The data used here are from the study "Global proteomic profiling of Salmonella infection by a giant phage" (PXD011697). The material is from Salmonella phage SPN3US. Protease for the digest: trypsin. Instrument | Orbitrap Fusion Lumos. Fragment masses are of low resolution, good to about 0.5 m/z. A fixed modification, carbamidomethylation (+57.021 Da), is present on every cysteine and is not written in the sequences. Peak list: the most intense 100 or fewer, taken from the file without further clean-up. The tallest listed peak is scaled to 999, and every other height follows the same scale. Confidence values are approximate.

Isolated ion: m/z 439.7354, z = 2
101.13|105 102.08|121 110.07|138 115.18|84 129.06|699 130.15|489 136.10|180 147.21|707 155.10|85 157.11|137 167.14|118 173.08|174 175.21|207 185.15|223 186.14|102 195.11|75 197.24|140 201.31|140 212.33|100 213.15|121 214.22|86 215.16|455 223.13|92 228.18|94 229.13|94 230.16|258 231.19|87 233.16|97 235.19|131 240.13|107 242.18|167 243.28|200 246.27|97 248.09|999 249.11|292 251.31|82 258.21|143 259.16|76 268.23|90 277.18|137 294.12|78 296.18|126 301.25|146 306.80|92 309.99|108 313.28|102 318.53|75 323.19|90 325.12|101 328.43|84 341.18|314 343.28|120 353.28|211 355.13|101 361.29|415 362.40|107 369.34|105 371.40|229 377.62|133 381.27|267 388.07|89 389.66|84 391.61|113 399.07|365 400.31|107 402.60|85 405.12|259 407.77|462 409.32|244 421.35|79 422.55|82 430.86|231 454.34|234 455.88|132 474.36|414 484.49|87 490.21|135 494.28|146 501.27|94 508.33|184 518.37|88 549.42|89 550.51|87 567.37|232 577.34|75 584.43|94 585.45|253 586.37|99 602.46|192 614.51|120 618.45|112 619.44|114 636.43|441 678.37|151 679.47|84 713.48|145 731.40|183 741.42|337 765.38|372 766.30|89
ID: M(ox)EQILTK
Est. probability: 99%
Modified residues: oxidation on M1
Molecular formula: C37H67N9O13S
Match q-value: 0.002
Ion assignments: {"147.21": "y1 +K", "248.09": "y2 +T", "361.29": "y3 +L", "474.36": "y4 +I", "602.46": "y5 +Q", "731.40": "y6 +E", "277.18": "b2 +M(ox)E", "405.12": "b3 +Q", "129.06": "y1-H2O", "230.16": "y2-H2O", "343.28": "y3-H2O", "584.43": "y5-H2O", "713.48": "y6-H2O", "388.07": "b3-NH3", "501.27": "b4-NH3", "430.86": "precursor-H2O²⁺", "362.40": "y3+i"}